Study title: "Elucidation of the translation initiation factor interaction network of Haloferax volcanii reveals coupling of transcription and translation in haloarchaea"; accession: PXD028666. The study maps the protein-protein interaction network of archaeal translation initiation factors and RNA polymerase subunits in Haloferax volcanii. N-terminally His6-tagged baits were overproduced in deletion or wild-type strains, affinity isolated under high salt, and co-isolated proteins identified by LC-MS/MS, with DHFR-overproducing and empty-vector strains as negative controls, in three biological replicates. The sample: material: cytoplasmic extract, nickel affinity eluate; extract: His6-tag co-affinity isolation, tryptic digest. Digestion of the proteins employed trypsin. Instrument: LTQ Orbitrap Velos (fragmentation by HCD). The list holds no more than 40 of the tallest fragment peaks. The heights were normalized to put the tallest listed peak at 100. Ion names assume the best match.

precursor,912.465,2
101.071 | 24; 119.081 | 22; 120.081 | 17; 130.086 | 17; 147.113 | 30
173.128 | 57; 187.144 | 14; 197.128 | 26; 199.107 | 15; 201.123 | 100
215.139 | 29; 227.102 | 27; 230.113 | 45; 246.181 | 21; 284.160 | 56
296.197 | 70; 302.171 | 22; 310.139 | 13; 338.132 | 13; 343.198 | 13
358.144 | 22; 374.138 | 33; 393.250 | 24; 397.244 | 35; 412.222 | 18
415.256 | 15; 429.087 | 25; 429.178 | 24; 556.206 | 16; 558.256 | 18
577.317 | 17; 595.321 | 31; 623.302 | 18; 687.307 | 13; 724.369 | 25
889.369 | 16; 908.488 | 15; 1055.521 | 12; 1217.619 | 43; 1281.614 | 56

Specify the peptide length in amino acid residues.
15 residues long.

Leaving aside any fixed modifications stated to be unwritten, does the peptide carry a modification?
Yes. The peptide carries the following: oxidation on M8 and oxidation on W12.

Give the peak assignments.
147.113 y1+ +K; 246.181 y2+ +V; 393.250 y3+ +F; 595.321 y4+ +W[Oxidation]; 724.369 y5+ +E; 908.488 y7+ +AL; 1055.521 y8+ +M[Oxidation]; 1281.614 y10+ +PE; 201.123 b2+ +LS; 415.256 b4+ +LT; 130.086 y1-NH3+; 577.317 y4-H2O+; 1217.619 y10-CH4SO+; 296.197 b3-H2O+; 397.244 b4-H2O+; 173.128 a2+; 187.144 int LT-CO; 197.128 int LT-H2O; 199.107 int PE-CO; 215.139 int LT; 227.102 int PE; 230.113 int TQ; 284.160 int SLT-H2O; 302.171 int SLT; 343.198 int LTQ; 374.138 int PEM[Oxidation]; 558.256 int PEM[Oxidation]AL; 101.071 imm(Q); 120.081 imm(F)

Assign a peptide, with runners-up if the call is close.
#1 LSLTQPEM[Oxidation]ALEW[Oxidation]FVK	90%

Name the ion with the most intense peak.
For m/z 201.123, the assignment is b2+: the first 2 residues (LS), charge 1+.

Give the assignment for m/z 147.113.
The ion y1+ gives the peak at m/z 147.113; it corresponds to the last residue (K), charge 1+.

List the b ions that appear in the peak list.
b2 and b4.